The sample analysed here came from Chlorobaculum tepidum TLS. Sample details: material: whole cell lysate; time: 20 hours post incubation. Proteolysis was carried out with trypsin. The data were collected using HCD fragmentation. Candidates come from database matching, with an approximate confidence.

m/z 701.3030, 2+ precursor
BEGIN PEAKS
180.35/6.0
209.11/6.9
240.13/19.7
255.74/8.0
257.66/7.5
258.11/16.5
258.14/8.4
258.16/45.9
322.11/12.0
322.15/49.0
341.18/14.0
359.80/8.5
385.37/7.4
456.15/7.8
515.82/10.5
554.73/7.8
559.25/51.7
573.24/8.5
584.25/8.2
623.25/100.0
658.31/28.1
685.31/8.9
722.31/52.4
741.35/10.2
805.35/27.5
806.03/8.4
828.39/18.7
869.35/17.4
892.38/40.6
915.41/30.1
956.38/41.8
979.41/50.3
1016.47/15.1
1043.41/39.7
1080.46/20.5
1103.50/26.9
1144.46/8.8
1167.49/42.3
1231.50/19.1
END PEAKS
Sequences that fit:
#1 VASTSSM(+15.99)VGEDM(+15.99)R [99%]
Modified residues: oxidation on M7 and oxidation on M12
Elemental formula: C53H92N16O24S2
Theoretical neutral mass: 1400.5912 Da
Error: +0.2 ppm
Bond coverage: 8 of 12
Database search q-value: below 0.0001
Protein match: Translation initiation factor IF-2 (infB, Q8KFT1)
Location: 37-49
Measured neutral mass: 1400.591 Da
Residues the ladder does not order: V1-A2, G9-D11, M12-R13
Peak annotations:
ion	m/z
y5	623.25
y6	722.31
y5-CH4SO	559.25
y9-CH4SO	979.41
y2	322.15
y2-CH4SO	258.16
y11-CH4SO	1167.49
y8	956.38
y8-CH4SO	892.38
y9	1043.41
y6-CH4SO	658.31
y7-CH4SO	805.35
y10-CH4SO	1080.46
b3-H2O	240.13
y11	1231.50
y7	869.35
b4-H2O	341.18
internal SSM(+15.99)	322.11
y10	1144.46
b3	258.14